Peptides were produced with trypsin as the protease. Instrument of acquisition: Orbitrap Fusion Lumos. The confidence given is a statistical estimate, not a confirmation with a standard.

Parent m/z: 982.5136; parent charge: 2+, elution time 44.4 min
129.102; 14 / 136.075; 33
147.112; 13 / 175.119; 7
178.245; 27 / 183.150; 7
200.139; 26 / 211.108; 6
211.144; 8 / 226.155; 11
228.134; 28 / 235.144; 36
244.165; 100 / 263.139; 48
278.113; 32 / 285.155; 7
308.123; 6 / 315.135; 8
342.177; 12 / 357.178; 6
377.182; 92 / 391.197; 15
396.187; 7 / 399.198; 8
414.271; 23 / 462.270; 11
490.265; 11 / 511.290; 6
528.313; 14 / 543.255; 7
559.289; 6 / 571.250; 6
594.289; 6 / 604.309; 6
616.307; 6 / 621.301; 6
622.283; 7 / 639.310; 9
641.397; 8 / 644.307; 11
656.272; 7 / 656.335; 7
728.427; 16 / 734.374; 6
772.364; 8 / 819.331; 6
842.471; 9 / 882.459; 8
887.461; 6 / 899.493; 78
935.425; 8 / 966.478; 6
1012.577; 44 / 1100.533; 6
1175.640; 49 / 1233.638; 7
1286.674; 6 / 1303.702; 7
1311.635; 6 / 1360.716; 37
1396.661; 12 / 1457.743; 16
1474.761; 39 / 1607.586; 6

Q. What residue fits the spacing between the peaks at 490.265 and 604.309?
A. The gap comes to 114.044. The residue that fits is asparagine (N), residue mass 114.043.

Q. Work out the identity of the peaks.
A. y1 147.112; y2 244.165; y4 414.271; y5 528.313; y6 641.397; y7 728.427; y8 842.471; y9 899.493; y10 1012.577; y11 1175.640; y12 1303.702; y13 1360.716; y14 1474.761; b2 263.139; b3 377.182; b4 490.265; b5 604.309; y1-18 129.102; y2-18 226.155; y5-17 511.290; y9-17 882.459; y12-17 1286.674; y14-17 1457.743; b6-17 644.307; b7-17 772.364; b8-17 935.425; a2 235.144; a4 462.270; int(LP-28) 183.150; int(NL-28) 200.139; int(LP) 211.144; int(NL) 228.134; int(YN) 278.113; int(LNG) 285.155; int(NLN) 342.177; int(YNL) 391.197; int(NLNG) 399.198; imm. Y 136.075

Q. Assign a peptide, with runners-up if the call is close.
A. VYNLNGQYLGNSLNGLPK (prob. 99%)

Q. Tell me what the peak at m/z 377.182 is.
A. The peak at m/z 377.182 comes from b3, that is, the first 3 residues (VYN), charge 1+.

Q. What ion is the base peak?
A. The ion y2 accounts for m/z 244.165: the last 2 residues (PK), charge 1+.